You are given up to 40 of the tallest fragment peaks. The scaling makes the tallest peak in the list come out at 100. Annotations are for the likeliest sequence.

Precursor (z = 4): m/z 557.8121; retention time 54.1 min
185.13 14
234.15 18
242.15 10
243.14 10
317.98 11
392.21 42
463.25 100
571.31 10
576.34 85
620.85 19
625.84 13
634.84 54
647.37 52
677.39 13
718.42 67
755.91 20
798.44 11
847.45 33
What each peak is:
* 185.13 = int. AL
* 234.15 = y2
* 242.15 = int. LGA
* 243.14 = int. LE
* 392.21 = y4
* 463.25 = y5
* 576.34 = y6
* 625.84 = b12-H2O 2+
* 634.84 = b12 2+
* 647.37 = y7
* 718.42 = y8
* 755.91 = b14 2+
* 847.45 = y9
Proposed sequence: EKNVDKDVVLGALEAALASASK - 90%
Modified residues: none; Theoretical neutral mass: 2227.2060 Da; Precursor error: +6.0 ppm; Matched intensity: 89%; Backbone bonds with an ion: 8 of 21; Observed mass: 2227.219 Da; Residues whose order the peaks leave open: E1-A12, S19-A20, S21-K22

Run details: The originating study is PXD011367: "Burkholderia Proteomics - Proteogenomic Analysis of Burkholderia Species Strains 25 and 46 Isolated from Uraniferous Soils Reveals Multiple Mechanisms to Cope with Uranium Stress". The sample was sourced from Burkholderia sp. H5.7(2011). Two Burkholderia strains isolated from uranium-contaminated soil were grown in microcosms with or without uranyl nitrate to study how they cope with uranium stress. Cell proteomes from treated and untreated cultures at day 1, the time of maximum uranium depletion, were compared by label-free shotgun proteomics alongside genome sequencing. Sample details: strain: SRS-46; genome: SAMN08567954; material: cells; treatment: untreated (no uranium); dose: 0 µM uranium; time: 1 day; medium: 4 M medium with 0.04% yeast extract. Protein cleavage by trypsin. The instrument was Q Exactive.